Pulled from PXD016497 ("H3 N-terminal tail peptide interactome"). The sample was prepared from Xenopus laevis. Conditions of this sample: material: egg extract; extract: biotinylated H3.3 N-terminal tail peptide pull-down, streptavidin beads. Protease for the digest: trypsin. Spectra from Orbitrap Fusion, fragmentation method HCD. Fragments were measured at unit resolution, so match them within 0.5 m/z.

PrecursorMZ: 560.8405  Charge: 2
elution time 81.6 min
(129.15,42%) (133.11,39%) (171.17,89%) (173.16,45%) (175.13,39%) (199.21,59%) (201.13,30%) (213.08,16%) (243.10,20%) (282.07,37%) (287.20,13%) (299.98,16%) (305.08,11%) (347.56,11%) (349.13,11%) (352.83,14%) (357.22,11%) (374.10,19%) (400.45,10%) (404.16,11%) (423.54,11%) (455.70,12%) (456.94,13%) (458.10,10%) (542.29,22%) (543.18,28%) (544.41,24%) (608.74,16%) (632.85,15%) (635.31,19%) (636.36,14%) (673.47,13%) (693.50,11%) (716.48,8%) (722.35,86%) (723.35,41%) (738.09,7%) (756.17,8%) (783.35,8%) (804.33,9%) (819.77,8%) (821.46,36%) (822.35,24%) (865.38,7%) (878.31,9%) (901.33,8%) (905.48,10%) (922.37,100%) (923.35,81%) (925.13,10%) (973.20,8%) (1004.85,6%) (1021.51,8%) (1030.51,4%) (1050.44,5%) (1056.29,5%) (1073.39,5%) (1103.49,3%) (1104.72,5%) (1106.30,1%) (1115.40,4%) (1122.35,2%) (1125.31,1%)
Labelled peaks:
175.13  y1 +R
635.31  y5
722.35  y6 +S
821.46  y7 +V
922.37  y8 +T
1021.51  y9 +V
199.21  b2 +VV
299.98  b3 +T
357.22  y3-H2O
352.83  y6-H2O²⁺
804.33  y7-NH3
905.48  y8-NH3
282.07  b3-H2O
171.17  a2
723.35  y6 M+1
Likeliest peptide: VVTVSLFSLR (confidence 99%)
Elemental formula: C52H89N13O14
Explained intensity: 45%
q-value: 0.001
Precursor neutral mass: 1119.666 Da
Order taken from the database: L6-L9